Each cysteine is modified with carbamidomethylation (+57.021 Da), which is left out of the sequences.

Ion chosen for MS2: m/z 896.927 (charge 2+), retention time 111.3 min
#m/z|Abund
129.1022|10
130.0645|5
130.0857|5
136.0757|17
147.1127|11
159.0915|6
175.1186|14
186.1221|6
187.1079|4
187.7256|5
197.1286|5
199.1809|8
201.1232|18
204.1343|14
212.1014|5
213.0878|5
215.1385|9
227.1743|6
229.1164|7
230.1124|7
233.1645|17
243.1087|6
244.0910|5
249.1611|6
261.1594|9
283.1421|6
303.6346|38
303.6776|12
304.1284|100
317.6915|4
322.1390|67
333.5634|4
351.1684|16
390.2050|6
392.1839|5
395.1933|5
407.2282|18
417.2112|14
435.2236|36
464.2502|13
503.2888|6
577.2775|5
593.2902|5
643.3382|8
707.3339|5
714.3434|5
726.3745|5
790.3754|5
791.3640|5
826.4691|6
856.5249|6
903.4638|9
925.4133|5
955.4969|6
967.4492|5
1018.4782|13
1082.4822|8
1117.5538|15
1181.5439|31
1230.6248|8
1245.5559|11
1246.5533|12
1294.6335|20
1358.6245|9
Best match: SSFIIYDIM[Oxidation]NELM[Oxidation]GK [99%]
Source protein: Small ribosomal subunit protein mS39 (PTCD3, Q96EY7)
Protein positions: 389-403
Protein's organism: Homo sapiens
Precursor neutral mass: 1791.839 Da
Residues whose order the peaks leave open: S1-F3, I8-M9
Fragment matches:
304.1284 b3-H2O
322.1390 b3
435.2236 b4
1181.5439 y10-CH4SO
1294.6335 y11-CH4SO
201.1232 DI-CO internal
407.2282 a4
136.0757 Imm-Y
233.1645 FI-CO internal
351.1684 y3
417.2112 b4-H2O
204.1343 y2
1018.4782 y9-CH4SO
464.2502 y4
1246.5533 y10 isotope
1245.5559 y10
147.1127 y1
129.1022 y1-H2O
261.1594 FI internal
1358.6245 y11
1082.4822 y9
199.1809 II-CO internal
643.3382 y6-CH4SO
229.1164 DI internal
227.1743 II internal
186.1221 y2-H2O
790.3754 y7-CH4SO
130.0857 y1-NH3
593.2902 y5
707.3339 y6
967.4492 y8
244.0910 NE internal
187.1079 y2-NH3

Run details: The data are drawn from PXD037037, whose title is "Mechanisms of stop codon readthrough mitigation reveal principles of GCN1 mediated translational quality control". Species in the dataset: Caenorhabditis elegans and Homo sapiens. enzyme=trypsin. Spectra were recorded on Q Exactive HF using HCD fragmentation.